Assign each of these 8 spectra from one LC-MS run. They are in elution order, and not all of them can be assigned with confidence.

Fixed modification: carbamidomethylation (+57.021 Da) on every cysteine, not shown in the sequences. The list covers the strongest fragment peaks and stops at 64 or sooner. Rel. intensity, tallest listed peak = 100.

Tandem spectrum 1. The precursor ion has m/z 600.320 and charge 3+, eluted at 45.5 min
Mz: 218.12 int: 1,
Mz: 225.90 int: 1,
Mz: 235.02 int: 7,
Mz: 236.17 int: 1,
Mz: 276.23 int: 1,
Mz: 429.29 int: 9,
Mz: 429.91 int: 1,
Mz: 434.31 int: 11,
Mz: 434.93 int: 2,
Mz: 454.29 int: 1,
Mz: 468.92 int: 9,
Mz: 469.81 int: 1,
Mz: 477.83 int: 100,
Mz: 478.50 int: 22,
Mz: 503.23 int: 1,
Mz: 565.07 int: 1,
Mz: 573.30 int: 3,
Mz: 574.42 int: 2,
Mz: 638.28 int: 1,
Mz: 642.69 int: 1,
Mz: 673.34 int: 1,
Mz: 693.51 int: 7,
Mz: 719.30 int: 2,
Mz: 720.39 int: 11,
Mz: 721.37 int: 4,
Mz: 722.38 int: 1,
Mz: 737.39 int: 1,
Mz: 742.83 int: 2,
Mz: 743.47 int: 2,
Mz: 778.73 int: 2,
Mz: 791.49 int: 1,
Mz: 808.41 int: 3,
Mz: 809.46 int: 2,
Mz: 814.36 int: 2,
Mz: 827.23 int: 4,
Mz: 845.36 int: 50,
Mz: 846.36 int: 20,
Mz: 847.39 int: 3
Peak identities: y5 573.30, y6 +F 720.39, y8++ +PH 477.83, y12++ 693.51, y13++ +V 742.83, y14++ +A 778.73, b9 845.36, y8-H2O++ 468.92, y7++ or y11+++ 429.29, y5 isotope 574.42, y6 isotope 721.37, b9 isotope 846.36
Peptide call: ATAAVTSKDPHFQKVAQ
Conf.: 99%
Bonds covered: 6 of 16
Residues whose order the peaks leave open: A1-A3, T6-D9, P10-H11, Q13-Q17

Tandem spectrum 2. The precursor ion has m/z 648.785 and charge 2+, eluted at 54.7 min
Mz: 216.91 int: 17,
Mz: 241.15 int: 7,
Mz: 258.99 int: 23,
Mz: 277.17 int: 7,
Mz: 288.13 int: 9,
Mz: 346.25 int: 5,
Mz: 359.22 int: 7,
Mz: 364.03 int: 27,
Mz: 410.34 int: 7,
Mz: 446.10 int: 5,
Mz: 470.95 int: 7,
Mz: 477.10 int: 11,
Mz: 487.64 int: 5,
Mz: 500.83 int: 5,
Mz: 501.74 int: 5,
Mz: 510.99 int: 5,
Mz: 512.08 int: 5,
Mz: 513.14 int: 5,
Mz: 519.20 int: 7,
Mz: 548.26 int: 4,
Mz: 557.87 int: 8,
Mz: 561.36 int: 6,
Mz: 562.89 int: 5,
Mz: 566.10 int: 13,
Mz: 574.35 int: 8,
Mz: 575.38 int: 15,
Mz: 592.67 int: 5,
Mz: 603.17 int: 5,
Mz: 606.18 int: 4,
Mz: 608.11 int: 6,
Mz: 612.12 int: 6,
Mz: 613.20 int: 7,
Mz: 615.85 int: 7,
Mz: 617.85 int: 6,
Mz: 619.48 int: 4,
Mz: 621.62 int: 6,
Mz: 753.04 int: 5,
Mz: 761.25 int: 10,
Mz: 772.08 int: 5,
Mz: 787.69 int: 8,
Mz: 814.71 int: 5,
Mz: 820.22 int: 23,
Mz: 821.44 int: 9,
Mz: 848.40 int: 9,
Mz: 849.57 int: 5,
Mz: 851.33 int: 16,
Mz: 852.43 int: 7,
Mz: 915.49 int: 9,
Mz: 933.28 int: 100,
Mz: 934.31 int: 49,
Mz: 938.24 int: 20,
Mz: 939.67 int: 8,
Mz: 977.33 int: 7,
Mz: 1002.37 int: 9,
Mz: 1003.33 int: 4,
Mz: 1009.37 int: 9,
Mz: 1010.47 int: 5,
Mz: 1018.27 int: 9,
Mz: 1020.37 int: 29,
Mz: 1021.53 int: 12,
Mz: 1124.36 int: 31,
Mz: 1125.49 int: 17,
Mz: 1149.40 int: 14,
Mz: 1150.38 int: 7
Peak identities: y3 +SEE 364.03, y4 +I 477.10, y5 +M 608.11, y7 +KD 851.33, y8 +S 938.24, y9 +A 1009.37, y10 +D 1124.36, b3 +TAD 288.13, b5 +AS 446.10, b8 +KDM 820.22, b9 +I 933.28, b10 +S 1020.37, b11 +E 1149.40, b11++ 575.38, y2-H2O 258.99, b10-H2O 1002.37, y7 isotope 852.43, b9 isotope 934.31, y9 isotope 1010.47, b10 isotope 1021.53, y10 isotope 1125.49, b11 isotope 1150.38
Peptide call: TADASKDMISEE
Conf.: 99%
Bonds covered: 9 of 11
Residues whose order the peaks leave open: T1-A2, K6-D7

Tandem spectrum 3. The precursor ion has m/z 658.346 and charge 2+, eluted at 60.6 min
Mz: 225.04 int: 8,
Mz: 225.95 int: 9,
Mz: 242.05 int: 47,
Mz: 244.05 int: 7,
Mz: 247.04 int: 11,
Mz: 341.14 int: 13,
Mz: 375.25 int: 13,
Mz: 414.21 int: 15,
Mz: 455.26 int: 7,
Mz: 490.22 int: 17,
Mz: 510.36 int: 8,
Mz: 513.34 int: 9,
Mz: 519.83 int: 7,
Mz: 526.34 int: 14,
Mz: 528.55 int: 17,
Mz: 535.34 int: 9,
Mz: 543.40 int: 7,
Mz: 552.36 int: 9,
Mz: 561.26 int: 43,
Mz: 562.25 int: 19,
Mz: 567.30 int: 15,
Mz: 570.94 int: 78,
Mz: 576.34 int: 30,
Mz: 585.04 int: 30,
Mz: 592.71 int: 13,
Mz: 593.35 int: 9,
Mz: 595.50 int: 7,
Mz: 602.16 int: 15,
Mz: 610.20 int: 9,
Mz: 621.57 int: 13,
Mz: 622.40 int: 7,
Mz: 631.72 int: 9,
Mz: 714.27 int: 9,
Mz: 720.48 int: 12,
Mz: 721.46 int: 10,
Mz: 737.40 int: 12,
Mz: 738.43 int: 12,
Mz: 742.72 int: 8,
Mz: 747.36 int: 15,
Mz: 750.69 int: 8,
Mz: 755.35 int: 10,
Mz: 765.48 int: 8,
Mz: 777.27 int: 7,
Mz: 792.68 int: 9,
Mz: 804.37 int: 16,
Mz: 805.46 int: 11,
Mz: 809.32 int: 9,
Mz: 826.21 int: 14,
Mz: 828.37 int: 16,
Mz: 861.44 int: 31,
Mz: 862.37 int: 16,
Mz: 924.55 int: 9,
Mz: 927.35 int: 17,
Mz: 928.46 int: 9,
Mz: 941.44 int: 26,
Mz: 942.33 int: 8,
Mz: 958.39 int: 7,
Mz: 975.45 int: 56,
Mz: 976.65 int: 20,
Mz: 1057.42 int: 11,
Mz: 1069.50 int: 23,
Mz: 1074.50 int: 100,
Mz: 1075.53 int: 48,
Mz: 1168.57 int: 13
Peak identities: y2 +VE 247.04, y3 +K 375.25, y4 +D 490.22, y5 +A 561.26, y7 +SV 747.36, y8 +G 804.37, y9 +G 861.44, y10 +N 975.45, y11 +V 1074.50, b2 +IQ 242.05, b3 +V 341.14, b4 +N 455.26, b8 755.35, b10 +AD 941.44, b11 +K 1069.50, b12 +V 1168.57, y10-NH3 958.39, b2-NH3 225.04, b8-H2O 737.40, b9-NH3 809.32, y5 isotope 562.25, y9 isotope 862.37, b10 isotope 942.33, y11 isotope 1075.53
Peptide call: IQVNGGSVADKVE
Conf.: 99%
Bonds covered: 10 of 12
Residues whose order the peaks leave open: I1-Q2, S7-V8

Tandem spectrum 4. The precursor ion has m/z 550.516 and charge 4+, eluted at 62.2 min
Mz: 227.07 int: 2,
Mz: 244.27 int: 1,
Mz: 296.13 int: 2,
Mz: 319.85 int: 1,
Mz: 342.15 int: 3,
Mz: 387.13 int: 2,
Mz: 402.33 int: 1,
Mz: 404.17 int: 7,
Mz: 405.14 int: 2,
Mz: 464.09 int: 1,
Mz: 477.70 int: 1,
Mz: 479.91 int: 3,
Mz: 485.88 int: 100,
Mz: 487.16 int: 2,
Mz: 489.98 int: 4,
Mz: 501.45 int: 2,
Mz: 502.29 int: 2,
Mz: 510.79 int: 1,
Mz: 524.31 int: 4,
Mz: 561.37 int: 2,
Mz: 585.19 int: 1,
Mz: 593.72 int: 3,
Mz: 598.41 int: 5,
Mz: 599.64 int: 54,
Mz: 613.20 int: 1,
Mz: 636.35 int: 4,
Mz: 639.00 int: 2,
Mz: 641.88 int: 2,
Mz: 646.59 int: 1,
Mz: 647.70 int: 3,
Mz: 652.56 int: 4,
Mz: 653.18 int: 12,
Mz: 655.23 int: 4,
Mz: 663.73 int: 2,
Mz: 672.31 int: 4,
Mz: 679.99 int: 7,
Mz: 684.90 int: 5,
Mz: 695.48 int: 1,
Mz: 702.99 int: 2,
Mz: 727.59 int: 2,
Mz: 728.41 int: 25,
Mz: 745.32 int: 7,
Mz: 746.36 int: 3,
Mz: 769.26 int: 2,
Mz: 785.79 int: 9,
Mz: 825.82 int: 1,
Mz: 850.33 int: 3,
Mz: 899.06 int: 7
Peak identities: y14+++ 485.88, y15++ +D 785.79, y17+++ +PE 599.64, b3 +WGC 404.17, b6 +PED 745.32, b11++ 653.18, b3 isotope 405.14, b6 isotope 746.36
Peptide call: WGCPEDPSGRYQAGHVAALK
Conf.: 99%
Bonds covered: 4 of 19
Residues whose order the peaks leave open: W1-C3, P4-E5, P7-Y11, Q12-K20

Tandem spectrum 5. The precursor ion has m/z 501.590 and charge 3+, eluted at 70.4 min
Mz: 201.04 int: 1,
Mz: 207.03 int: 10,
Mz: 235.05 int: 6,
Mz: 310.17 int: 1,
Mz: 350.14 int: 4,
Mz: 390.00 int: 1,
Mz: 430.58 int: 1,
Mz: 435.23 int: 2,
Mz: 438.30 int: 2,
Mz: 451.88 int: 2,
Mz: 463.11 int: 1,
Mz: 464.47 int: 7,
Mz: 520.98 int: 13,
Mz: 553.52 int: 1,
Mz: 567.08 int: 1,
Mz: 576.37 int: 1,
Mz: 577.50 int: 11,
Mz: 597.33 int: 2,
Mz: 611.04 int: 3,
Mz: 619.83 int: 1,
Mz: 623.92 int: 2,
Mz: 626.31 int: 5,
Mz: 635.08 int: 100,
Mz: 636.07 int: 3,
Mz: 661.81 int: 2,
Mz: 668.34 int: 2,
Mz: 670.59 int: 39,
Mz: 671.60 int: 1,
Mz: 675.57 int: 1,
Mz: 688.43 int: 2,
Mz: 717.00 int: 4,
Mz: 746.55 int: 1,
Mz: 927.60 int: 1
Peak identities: y7++ 464.47, y8++ +L 520.98, y9++ +I 577.50, y10++ +D 635.08, y11++ +A 670.59, b2 +YA 235.05, b3 +D 350.14, a2 207.03
Peptide call: YADILMQTEKKY
Conf.: 99%
Bonds covered: 5 of 11
Residues whose order the peaks leave open: M6-Y12

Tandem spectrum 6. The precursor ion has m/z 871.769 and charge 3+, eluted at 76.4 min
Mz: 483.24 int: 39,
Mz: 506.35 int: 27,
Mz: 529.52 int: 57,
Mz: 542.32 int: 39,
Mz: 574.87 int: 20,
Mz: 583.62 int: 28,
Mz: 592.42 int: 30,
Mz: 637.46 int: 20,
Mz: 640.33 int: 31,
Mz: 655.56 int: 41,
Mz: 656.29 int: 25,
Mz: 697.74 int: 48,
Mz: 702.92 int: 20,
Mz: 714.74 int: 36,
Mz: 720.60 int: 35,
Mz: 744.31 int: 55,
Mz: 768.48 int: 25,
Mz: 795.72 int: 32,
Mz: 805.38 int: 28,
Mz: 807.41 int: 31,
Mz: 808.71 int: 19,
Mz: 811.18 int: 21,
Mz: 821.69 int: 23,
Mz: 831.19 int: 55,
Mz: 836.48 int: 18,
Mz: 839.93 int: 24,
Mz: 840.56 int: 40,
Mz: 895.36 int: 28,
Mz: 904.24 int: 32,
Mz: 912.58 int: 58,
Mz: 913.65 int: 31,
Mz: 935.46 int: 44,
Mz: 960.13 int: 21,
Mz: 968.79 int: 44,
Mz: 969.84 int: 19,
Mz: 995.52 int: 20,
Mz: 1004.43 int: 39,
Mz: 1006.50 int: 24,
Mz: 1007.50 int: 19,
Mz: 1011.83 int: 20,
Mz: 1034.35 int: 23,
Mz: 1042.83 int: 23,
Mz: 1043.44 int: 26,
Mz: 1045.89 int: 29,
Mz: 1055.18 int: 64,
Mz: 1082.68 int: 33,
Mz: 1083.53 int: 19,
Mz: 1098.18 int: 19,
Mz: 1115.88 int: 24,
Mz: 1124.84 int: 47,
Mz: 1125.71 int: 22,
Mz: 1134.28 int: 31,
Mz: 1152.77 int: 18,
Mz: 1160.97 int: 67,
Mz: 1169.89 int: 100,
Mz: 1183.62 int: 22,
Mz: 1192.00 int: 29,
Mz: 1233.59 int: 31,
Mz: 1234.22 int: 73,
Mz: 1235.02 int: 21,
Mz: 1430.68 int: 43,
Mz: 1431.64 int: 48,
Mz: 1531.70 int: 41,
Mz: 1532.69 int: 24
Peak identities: y8 807.41, y10 +GA 935.46, y11 +A 1006.50, y17 1430.68, y18 +T 1531.70, b5 529.52, b10 912.58, b12 +VA 1082.68, b13 +T 1183.62, b13++ 592.42, b20++ 839.93, b22++ +GA 904.24, b23++ +E 968.79, b24++ +A 1004.43, b26++ +TS 1098.18, b29++ +AAE 1233.59, b16-H2O++ 702.92, b20-H2O++ 831.19, y5 or b11++ 506.35, b10 isotope 913.65, y11 isotope 1007.50, b12 isotope 1083.53, y18 isotope 1532.69
Peptide call: KLSTVPSAGAVATPAAGGAAGAEATSAAEE
Conf.: 99%
Bonds covered: 11 of 29
Residues whose order the peaks leave open: K1-V5, P6-A10, V11-A12, P14-A19, G21-A22, T25-S26, A27-E29

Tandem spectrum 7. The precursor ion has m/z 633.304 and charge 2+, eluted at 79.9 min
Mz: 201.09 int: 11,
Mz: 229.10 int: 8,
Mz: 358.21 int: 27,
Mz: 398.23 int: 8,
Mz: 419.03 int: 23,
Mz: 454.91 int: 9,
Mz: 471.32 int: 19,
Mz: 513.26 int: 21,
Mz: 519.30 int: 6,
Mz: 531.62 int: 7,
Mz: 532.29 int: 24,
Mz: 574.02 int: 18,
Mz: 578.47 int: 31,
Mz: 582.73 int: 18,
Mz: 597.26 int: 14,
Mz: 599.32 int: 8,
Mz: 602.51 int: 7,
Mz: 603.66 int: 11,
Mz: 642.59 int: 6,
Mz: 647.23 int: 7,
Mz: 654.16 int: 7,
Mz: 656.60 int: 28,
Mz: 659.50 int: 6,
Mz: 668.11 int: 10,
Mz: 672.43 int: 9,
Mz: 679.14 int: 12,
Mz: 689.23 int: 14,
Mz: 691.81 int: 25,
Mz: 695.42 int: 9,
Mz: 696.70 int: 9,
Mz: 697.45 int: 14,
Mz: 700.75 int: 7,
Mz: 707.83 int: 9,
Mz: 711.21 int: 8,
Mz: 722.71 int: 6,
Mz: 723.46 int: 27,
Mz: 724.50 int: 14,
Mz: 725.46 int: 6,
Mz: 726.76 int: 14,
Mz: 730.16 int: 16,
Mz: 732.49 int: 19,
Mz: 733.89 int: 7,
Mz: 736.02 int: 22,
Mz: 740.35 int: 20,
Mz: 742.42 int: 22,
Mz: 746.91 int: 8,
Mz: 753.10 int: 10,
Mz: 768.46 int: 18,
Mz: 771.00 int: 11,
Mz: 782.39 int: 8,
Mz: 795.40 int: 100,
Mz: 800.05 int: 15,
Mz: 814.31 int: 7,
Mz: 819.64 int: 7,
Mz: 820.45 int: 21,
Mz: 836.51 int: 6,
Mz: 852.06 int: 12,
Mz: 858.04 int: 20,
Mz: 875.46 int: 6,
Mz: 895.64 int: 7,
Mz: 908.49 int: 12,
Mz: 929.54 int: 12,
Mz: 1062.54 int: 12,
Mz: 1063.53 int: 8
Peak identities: y7 795.40, y7++ 398.23, y8 +L 908.49, y8++ 454.91, y9++ +E 519.30, b2 +DI 229.10, b3 +E 358.21, b4 +L 471.32, b8 875.46, a2 201.09
Peptide call: DIELPSGYRSE
Conf.: 90%
Bonds covered: 4 of 10
Residues whose order the peaks leave open: D1-I2, P5-Y8, R9-E11

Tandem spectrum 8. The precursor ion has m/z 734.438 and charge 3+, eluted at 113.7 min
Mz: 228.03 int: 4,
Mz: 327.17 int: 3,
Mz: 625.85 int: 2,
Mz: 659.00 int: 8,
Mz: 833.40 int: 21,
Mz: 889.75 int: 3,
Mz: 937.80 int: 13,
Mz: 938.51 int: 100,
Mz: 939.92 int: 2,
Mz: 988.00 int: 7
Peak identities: y15++ 833.40, y16++ +I 889.75, y17++ +P 938.51, y18++ +V 988.00, y18+++ 659.00, b2 +IN 228.03, b3 +V 327.17
Peptide call: INVPIPLPNVSSNVLRKVLE
Conf.: 60%
Not ruled out: something unlisted, probability 40%

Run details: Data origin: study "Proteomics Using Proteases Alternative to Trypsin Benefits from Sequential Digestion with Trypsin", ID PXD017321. The sample was prepared from Schizosaccharomyces pombe OY26. Recorded for this sample: strain: oy26; material: whole cell lysate; extract: in-gel digest with GluC. Cleaved with Glu-C. Instrument: LTQ Orbitrap Elite, CID. The fragment scans are low resolution (about ±0.5 m/z).